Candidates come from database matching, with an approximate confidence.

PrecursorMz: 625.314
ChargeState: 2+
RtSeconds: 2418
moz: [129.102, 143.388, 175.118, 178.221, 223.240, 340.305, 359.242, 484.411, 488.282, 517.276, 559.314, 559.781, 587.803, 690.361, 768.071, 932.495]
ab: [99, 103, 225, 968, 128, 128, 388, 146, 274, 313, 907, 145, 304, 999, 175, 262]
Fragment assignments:
- 690.361: y6
- 559.314: y5
- 359.242: y3
- 517.276: y8 2+
- 488.282: y4
- 932.495: y7
- 175.118: y1
Interpretation: ESTK[GG]MAEAIR 99%
Elemental formula: C50H88N16O19S
Intensity explained: 61%
Backbone bonds with an ion: 7 of 9
Protein's organism: Homo sapiens
Residues the ladder does not order: E1-S2, A8-I9

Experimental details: The material is from Homo sapiens. The sample: strain: HEK293T; material: cells; extract: K-ε-GG ubiquitin remnant peptide enrichment. The proteins underwent trypsin digestion. Acquisition: HCD on Orbitrap Fusion Lumos.